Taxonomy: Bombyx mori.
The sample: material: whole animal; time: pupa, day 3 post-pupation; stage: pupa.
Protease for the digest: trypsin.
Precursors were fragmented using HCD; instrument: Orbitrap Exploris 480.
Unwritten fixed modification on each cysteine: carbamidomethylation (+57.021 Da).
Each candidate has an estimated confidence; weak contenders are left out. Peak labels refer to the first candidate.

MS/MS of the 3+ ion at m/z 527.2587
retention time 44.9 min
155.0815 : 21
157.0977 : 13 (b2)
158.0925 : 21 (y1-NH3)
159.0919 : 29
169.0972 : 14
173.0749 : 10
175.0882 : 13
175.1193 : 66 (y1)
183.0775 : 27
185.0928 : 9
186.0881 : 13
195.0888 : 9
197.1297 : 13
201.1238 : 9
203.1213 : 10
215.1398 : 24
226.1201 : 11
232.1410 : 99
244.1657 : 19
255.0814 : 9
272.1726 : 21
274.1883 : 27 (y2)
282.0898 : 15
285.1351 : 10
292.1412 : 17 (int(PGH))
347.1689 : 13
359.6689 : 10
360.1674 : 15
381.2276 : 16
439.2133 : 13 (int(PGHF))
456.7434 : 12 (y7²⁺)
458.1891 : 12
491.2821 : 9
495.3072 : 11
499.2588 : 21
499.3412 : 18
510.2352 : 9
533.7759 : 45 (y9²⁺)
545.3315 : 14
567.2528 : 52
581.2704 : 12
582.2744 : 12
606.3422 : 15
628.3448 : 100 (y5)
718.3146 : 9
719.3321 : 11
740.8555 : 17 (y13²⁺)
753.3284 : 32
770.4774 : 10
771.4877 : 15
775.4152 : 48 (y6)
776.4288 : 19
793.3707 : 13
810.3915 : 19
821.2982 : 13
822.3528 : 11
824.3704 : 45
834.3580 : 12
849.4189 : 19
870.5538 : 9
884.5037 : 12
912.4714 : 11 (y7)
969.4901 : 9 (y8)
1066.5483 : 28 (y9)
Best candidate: VGQNDPGHFPQEVR (0.99)
Formula: C68H102N22O22
Calculated monoisotopic mass: 1578.7539 Da
Precursor mass error: +0.2 ppm
Matched intensity: 33%
Neutral mass: 1578.754 Da